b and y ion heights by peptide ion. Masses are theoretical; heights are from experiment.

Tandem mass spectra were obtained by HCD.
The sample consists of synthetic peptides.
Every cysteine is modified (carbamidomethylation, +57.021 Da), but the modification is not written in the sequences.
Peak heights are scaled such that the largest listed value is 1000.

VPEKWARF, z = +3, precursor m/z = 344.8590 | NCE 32
166.086:40 y1, 197.128:10 b2, 322.187:90 y2, 354.203:100 y5++
393.224:410 y3, 418.724:60 y6++, 467.251:200 y7++, 579.304:1000 y4
707.399:920 y5, 836.441:750 y6

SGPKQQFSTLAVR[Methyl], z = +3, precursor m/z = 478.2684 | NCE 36
145.061:190 b2, 189.135:540 y1, 236.666:20 y4++, 242.114:40 b3
249.637:100 b5++, 288.203:230 y2, 313.666:80 b6++, 359.240:1000 y3
370.208:120 b4, 430.717:30 b8++, 472.324:710 y4, 481.241:80 b9++
498.267:400 b5, 573.372:790 y5, 626.326:670 b6, 660.404:830 y6
773.394:90 b7, 807.472:120 y7, 935.531:20 y8, 1063.589:20 y9

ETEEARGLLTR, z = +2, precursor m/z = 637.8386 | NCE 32
175.119:1000 y1, 231.098:180 b2, 276.167:160 y2, 358.232:40 y6++
360.140:80 b3, 389.251:160 y3, 393.751:890 y7++, 458.272:440 y8++
502.335:50 y4, 522.793:70 y9++, 559.356:590 y5, 573.317:880 y10++
716.321:120 b6, 773.342:30 b7, 886.427:140 b8, 999.511:160 b9
1100.558:250 b10

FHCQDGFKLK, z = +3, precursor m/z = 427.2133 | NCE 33
147.113:440 y1, 194.650:20 y3++, 260.197:430 y2, 268.184:100 y4++
285.135:1000 b2, 287.116:20 b4++, 296.694:280 y5++, 344.629:30 b5++
354.208:20 y6++, 388.292:330 y3, 445.165:280 b3, 498.253:90 y8++
535.360:160 y4, 566.782:150 y9++, 573.224:60 b4, 592.382:290 y5
688.251:60 b5, 707.409:190 y6, 745.272:170 b6, 835.467:30 y7
892.341:60 b7, 995.498:40 y8

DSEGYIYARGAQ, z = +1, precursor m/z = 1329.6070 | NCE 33
147.076:60 y1, 203.066:20 b2, 275.135:30 y3, 332.109:20 b3
389.130:120 b4, 431.236:40 y4, 502.273:80 y5, 552.194:270 b5
778.421:30 y7, 828.341:60 b7, 899.378:40 b8, 941.484:20 y8
998.505:420 y9, 1055.479:180 b9, 1112.501:30 b10, 1127.548:20 y10
1183.538:110 b11, 1214.580:1000 y11

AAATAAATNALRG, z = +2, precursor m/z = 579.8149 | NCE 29
143.081:300 b2, 214.119:270 b3, 232.140:80 y2, 315.166:330 b4
345.224:60 y3, 386.203:240 b5, 416.262:70 y4, 422.735:20 y9++
457.241:140 b6, 473.259:40 y10++, 508.778:10 y11++, 528.278:40 b7
530.305:170 y5, 542.299:10 b12++, 631.352:500 y6, 702.389:760 y7
773.426:1000 y8, 814.405:10 b10, 844.464:630 y9, 927.489:20 b11
945.511:290 y10, 1016.548:120 y11